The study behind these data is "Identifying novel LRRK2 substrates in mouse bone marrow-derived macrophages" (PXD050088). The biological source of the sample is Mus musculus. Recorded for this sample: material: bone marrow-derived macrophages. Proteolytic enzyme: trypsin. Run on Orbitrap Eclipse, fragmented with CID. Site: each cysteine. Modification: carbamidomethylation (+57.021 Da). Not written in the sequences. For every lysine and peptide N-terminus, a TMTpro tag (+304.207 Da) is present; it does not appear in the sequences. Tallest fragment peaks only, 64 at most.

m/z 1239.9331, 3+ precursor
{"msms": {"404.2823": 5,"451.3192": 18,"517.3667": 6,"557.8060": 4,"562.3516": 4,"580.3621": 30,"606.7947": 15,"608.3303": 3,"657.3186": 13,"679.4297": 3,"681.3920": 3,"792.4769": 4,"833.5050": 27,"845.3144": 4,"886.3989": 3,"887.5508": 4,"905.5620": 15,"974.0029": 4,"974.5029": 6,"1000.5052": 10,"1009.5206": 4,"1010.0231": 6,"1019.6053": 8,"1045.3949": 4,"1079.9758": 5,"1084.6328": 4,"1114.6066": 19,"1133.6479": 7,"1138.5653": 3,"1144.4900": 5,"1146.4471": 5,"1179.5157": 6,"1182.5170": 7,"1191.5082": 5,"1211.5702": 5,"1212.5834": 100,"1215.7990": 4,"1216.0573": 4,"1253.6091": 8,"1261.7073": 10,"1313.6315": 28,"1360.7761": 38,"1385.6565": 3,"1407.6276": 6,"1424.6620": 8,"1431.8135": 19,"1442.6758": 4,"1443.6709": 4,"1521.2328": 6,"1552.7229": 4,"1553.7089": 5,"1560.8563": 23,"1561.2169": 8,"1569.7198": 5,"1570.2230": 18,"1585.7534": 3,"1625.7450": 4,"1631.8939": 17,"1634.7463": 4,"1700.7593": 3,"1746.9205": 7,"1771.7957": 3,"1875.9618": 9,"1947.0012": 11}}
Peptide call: VLSSTINNQVAEADEAAEEETPDS(+79.97)PGVEK - 99%
PTMs: phosphorylation on S24
Theoretical neutral mass: 3716.7803 Da
Error: -0.8 ppm
Share of listed intensity explained: 77%
Bond coverage: 23 of 28
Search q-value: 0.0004
Protein's organism: Mus musculus
Precursor neutral mass: 3716.777 Da
Residues the ladder does not order: S3-T5, P22-D23, P25-G26
Ions assigned:
- b1+, 404.2823
- y1+, 451.3192
- b2+, 517.3667
- y8-H3PO4++, 557.8060
- y2-H2O+, 562.3516
- y2+, 580.3621
- y8++, 606.7947
- y9-H3PO4++, 608.3303
- y9++, 657.3186
- y3+, 679.4297
- b5+, 792.4769
- y5+, 833.5050
- y13++, 886.3989
- b6-H2O+, 887.5508
- b6+, 905.5620
- y6+, 1000.5052
- b7+, 1019.6053
- y8-H3PO4+, 1114.6066
- b8+, 1133.6479
- y19++, 1179.5157
- y8+, 1212.5834
- b9+, 1261.7073
- y9+, 1313.6315
- b10+, 1360.7761
- y10-H2O+, 1424.6620
- b11+, 1431.8135
- y10+, 1442.6758
- y10+ isotope, 1443.6709
- y11-H2O+, 1553.7089
- b12+, 1560.8563
- b13+, 1631.8939
- y12+, 1700.7593
- b14+, 1746.9205
- y13+, 1771.7957
- b15+, 1875.9618
- b16+, 1947.0012